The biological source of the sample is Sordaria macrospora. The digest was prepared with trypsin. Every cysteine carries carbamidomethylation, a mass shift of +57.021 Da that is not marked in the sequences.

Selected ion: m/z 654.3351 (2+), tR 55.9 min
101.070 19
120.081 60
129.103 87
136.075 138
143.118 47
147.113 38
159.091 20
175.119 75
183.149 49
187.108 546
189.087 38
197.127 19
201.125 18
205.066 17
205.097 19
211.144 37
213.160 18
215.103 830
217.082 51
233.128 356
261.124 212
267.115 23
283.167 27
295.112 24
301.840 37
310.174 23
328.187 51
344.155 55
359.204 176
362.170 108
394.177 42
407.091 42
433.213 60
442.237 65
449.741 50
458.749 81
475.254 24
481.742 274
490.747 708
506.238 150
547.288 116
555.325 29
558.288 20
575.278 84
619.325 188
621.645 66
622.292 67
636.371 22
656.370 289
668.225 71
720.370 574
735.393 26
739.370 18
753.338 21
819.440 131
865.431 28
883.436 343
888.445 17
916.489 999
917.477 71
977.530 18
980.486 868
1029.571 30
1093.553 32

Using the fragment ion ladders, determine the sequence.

Taking the precursor at m/z 654.3351 with its charge of 2+, we get a neutral mass of 1306.656 Da.

The y-ion series, read from the C-terminus, with a start of 19.018 (water plus a proton):
y1 175.119: +156.101 = R
y3 359.204: +184.085 = a gap, perhaps P + S
y4 506.238: +147.034 = M(+15.99)
y5 619.325: +113.087 = L/I
y6 720.370: +101.045 = T
y7 883.436: +163.066 = Y
y8 980.486: +97.050 = P
Spacing between the final y ion and MH+: 327.18 = residues left unassigned

b-ion series, N-terminus onward, starting at 1.007 (a proton):
b2 215.103: +214.096 = a gap, perhaps D + V
b3 328.187: +113.084 = L/I

Reading, N- to C-terminus: <214.096>LPYTLM[Oxidation]<184.085>R (unresolved stretches are given as masses). L stands for leucine or isoleucine, which have the same mass.

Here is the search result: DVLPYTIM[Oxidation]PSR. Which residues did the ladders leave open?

The gap of 214.096 is DV, calculated 214.095.
The gap of 184.085 is PS, calculated 184.085.
Its calculated mass is 1306.659 Da, and the precursor gives 1306.656.

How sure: 0.99
Identified fragments: 136.075 [imm(Y)] | 175.119 [y1] | 183.149 [int(LP-CO)] | 187.108 [a2] | 211.144 [int(LP)] | 213.160 [int(VL)] | 215.103 [b2] | 233.128 [int(PY-CO)] | 261.124 [int(PY)] | 310.174 [b3-H2O] | 328.187 [b3] | 359.204 [y3] | 362.170 [int(PYT)] | 433.213 [y7-H2O²⁺] | 458.749 [y8-CH4SO²⁺] | 475.254 [int(LPYT)] | 481.742 [y8-H2O²⁺] | 490.747 [y8²⁺] | 506.238 [y4] | 547.288 [y9²⁺] | 555.325 [y5-CH4SO] | 619.325 [y5] | 622.292 [int(PYTIM[Oxidation])] | 656.370 [y6-CH4SO] | 720.370 [y6] | 819.440 [y7-CH4SO] | 865.431 [y7-H2O] | 883.436 [y7] | 916.489 [y8-CH4SO] | 980.486 [y8] | 1029.571 [y9-CH4SO]